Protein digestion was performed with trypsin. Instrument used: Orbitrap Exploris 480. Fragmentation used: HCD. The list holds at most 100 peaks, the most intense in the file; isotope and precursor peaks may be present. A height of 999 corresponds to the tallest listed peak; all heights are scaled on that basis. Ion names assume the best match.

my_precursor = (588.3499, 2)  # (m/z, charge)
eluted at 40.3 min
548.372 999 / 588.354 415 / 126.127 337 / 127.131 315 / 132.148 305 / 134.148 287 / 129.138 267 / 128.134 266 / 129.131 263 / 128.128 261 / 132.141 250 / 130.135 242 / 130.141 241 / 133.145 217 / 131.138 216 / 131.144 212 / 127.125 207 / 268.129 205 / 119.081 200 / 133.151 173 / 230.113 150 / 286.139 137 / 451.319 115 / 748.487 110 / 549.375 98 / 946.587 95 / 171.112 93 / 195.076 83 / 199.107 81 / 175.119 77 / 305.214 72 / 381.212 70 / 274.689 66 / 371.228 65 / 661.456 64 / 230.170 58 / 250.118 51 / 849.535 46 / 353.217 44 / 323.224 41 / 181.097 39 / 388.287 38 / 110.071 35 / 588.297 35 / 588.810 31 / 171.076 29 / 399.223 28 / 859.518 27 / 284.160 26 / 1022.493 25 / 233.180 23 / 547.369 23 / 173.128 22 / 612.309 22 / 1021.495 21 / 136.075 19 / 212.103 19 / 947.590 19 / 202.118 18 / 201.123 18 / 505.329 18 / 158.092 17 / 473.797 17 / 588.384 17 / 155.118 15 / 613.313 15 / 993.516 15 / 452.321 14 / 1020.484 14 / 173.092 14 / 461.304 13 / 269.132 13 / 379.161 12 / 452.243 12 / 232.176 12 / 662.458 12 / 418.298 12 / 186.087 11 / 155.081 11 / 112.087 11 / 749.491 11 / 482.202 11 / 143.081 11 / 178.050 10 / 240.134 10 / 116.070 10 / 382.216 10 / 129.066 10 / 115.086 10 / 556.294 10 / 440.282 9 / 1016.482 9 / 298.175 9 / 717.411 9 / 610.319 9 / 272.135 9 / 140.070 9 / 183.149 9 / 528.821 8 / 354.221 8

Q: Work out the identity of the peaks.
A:
451.319	y1 +K(+304.21)
548.372	y2 +P
661.456	y3 +L
748.487	y4 +S
849.535	y5 +T
946.587	y6 +P
473.797	y6++
230.113	b2 +TQ
528.821	y7-H2O++
212.103	b2-H2O
610.319	b6-H2O
202.118	a2
588.354	precursor++
171.112	internal-PT-CO
173.128	internal-SL-CO
181.097	internal-PT-H2O
199.107	internal-PT
201.123	internal-SL
268.129	internal-PTS-H2O
286.139	internal-PTS
298.175	internal-SLP
399.223	internal-PTSL
305.214	intact tag
126.127	tag reporter
127.125	tag reporter
127.131	tag reporter
128.128	tag reporter
128.134	tag reporter
129.131	tag reporter
129.138	tag reporter
130.135	tag reporter
130.141	tag reporter
131.138	tag reporter
131.144	tag reporter
132.141	tag reporter
132.148	tag reporter
133.145	tag reporter
133.151	tag reporter
134.148	tag reporter
269.132	internal-PTS-H2O M+1
452.321	y1 M+1
549.375	y2 M+1
662.458	y3 M+1
749.491	y4 M+1
947.590	y6 M+1

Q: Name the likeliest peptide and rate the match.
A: TQPTSLPK(+304.21)
Confidence: 99%

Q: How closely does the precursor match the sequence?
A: Theoretical m/z = 588.3514, thus error = -2.5 ppm.

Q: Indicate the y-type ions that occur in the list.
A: y1, y2, y3, y4, y5 and y6.

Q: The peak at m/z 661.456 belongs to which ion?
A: For m/z 661.456, the assignment is y3: the last 3 residues (LPK), charge 1+.